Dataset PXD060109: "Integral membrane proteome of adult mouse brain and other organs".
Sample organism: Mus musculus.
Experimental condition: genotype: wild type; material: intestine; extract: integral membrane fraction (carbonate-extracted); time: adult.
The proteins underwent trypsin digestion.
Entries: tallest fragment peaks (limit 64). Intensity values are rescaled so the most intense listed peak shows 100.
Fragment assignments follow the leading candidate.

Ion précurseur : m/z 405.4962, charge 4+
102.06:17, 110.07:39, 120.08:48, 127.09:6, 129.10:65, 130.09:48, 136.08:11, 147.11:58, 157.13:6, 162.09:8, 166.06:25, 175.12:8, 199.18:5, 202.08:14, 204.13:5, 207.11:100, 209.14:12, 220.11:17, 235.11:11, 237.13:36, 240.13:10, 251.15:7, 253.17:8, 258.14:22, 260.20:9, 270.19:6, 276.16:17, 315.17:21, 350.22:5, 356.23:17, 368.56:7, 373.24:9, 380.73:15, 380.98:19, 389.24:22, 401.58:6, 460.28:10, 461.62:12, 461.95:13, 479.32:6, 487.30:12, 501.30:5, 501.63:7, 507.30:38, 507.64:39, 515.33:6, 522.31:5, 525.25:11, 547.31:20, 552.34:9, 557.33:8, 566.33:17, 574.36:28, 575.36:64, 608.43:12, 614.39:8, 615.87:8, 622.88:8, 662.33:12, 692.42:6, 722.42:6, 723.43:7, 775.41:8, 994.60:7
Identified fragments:
m/z 147.11: y1
m/z 276.16: y2
m/z 389.24: y3
m/z 460.28: y4
m/z 547.31: y5
m/z 662.33: y6
m/z 775.41: y7
m/z 557.33: y10²⁺
m/z 461.62: y12³⁺
m/z 507.30: y13³⁺
m/z 380.73: y13⁴⁺
m/z 237.13: b2
m/z 350.22: b3
m/z 479.32: b8²⁺
m/z 615.87: b11²⁺
m/z 129.10: y1-H2O
m/z 130.09: y1-NH3
m/z 258.14: y2-H2O
m/z 209.14: a2
m/z 102.06: immonium E
m/z 110.07: immonium H
m/z 380.98: y13⁴⁺ isotope
m/z 461.95: y12³⁺ isotope
m/z 507.64: y13³⁺ isotope
Best hit: VHLRPLKLDSALEK (prob. 0.99)
Chemical formula: C73H127N21O20
Monoisotopic mass: 1617.9566 Da
Matched intensity: 49%
Backbone bonds with an ion: 11 of 13
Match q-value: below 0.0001
Source protein: Mitochondrial inner membrane m-AAA protease component AFG3L2 (Afg3l2, Q8JZQ2)
Position in protein: 488-501
Taxon: Mus musculus
Neutral mass: 1617.956 Da
Residues whose order the peaks leave open: P5-K7